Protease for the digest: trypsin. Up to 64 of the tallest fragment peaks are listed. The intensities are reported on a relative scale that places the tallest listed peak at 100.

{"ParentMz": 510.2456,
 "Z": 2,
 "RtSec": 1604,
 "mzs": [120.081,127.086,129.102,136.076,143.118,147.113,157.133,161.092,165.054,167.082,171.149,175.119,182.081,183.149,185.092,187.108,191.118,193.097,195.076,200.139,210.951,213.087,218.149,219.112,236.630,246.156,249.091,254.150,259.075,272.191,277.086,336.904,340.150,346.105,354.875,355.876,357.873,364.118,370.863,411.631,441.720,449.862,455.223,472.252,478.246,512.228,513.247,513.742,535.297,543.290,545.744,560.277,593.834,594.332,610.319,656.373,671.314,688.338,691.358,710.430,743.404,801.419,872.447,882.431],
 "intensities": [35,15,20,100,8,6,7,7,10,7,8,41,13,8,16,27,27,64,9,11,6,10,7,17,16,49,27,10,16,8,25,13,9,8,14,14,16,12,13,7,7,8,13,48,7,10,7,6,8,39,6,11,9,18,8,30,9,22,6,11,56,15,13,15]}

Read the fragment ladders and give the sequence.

Neutral precursor mass: 1018.477 Da, from m/z 510.2456 at charge 2+.

y ladder from the C-terminus, baseline water + proton = 19.018:
y1 175.119: +156.101 = R
y2 246.156: +71.037 = A
y4 472.252: +226.096 = a gap consistent with E + P
y5 543.290: +71.038 = A
y6 656.373: +113.083 = L/I
y7 743.404: +87.031 = S
y8 872.447: +129.043 = E
MH+ minus the last y ion: 147.04 = M(+15.99)

For the b series, read from the N-terminus and start from a proton (1.007):
b2 277.086: +276.079 = a gap consistent with E + M(+15.99)
b3 364.118: +87.032 = S

What the steps support is M[+15.9949]ESLA(226.096 Da)AR; they leave the rest open. Read L as L or I.

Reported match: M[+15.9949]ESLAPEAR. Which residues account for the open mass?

PE accounts for the 226.096 gap (calc. 226.095).
Peptide mass: 1018.475 Da (calculated).

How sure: 0.99
Ions assigned: 175.12 = y1, 213.09 = b2-CH4SO, 236.63 = y4++, 246.16 = y2, 249.09 = a2, 259.08 = b2-H2O, 277.09 = b2, 346.11 = b3-H2O, 364.12 = b3, 455.22 = y4-NH3, 472.25 = y4, 478.25 = precursor-CH4SO++, 543.29 = y5, 656.37 = y6, 743.40 = y7, 872.45 = y8